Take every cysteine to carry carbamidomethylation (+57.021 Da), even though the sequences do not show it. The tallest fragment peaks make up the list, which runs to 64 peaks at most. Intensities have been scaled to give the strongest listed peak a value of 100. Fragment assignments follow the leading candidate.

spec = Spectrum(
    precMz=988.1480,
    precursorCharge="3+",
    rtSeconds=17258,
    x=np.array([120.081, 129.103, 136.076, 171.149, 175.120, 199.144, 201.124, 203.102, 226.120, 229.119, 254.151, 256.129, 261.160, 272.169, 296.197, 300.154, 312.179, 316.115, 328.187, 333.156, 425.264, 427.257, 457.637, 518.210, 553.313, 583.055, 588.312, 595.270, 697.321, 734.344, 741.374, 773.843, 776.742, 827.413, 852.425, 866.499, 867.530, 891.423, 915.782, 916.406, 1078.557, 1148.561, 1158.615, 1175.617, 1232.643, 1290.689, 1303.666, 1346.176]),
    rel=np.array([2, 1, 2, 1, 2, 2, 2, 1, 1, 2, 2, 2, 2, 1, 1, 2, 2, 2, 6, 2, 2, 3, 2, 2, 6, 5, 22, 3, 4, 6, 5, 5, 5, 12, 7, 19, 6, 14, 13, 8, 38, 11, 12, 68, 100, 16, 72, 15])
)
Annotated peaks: y1 175.120 | y2 312.179 | y3 425.264 | y4 553.313 | y7 866.499 | y9 1078.557 | y10 1175.617 | y10++ 588.312 | y11 1232.643 | y12 1303.666 | b2 203.102 | b5 518.210 | b3-H2O 256.129 | int(SL) 201.124 | int(AGP) 226.120 | int(DI) 229.119 | int(DIA) 300.154 | int(AED) 316.115 | int(ANF) 333.156 | F immonium 120.081 | Y immonium 136.076
Potential peptides:
* TTAEDIANFFEGYSLAGPPDEAIQLHR (prob. 0.90)
Modifications: none
Precursor mass error: +2.6 ppm
Explained intensity: 68%
Bonds covered: 11 of 26
Observed mass: 2961.422 Da
Residues the ladder does not order: A3-D5, I6-L15, P19-D20, E21-I23

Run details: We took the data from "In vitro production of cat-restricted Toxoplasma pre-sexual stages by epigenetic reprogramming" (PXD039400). The study covers Homo sapiens and Toxoplasma gondii RH. Peptides were produced with trypsin as the protease. For these measurements the instrument was Q Exactive HF.